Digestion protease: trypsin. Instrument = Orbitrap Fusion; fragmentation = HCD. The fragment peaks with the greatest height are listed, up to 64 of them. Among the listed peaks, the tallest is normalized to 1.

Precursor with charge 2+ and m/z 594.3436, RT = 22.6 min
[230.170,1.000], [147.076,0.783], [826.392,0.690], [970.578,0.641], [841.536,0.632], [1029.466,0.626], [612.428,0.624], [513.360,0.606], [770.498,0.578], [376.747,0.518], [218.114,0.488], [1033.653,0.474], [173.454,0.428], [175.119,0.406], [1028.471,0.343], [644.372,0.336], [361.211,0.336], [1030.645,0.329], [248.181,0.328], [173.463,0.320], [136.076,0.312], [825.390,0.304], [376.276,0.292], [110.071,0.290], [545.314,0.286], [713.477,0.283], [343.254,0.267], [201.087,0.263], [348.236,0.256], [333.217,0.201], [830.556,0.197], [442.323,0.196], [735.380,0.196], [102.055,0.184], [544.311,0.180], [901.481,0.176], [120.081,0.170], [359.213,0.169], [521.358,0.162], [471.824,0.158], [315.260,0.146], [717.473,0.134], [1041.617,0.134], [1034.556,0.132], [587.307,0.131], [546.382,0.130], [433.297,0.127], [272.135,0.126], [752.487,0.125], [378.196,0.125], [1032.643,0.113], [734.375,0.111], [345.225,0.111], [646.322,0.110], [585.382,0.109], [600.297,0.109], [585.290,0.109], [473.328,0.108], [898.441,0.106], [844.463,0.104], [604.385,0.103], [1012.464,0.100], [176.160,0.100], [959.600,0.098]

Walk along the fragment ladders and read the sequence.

The uncharged mass of the precursor at m/z 594.3436 (2+) is 1186.673 Da.

From the N-terminus, the b series, with one proton (1.007) as its origin:
b1 343.254: +342.247 = L/I with the terminal +229.16
b2 442.323: +99.069 = V
b3 513.360: +71.037 = A
b4 612.428: +99.068 = V
b5 713.477: +101.049 = T
b6 770.498: +57.021 = G
b7 841.536: +71.038 = A
b8 970.578: +129.042 = E
b9 1041.617: +71.039 = A
Going from the last b ion to the whole peptide (MH+ minus water): 128.05 = Q

Answer: the peptide is [TMT6plex]-IVAVTGAEAQ, with calculated mass 1186.676 Da. The steps do not tell L from I, so the letters chosen there are not shown by the ladders.

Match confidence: secure
Fragment assignments: 102.055 E immonium | 147.076 y1 | 201.087 y2-17 | 218.114 y2 | 230.170 intact tag | 315.260 a1 | 343.254 b1 | 442.323 b2 | 513.360 b3 | 612.428 b4 | 713.477 b5 | 752.487 b6-18 | 770.498 b6 | 841.536 b7 | 970.578 b8 | 1041.617 b9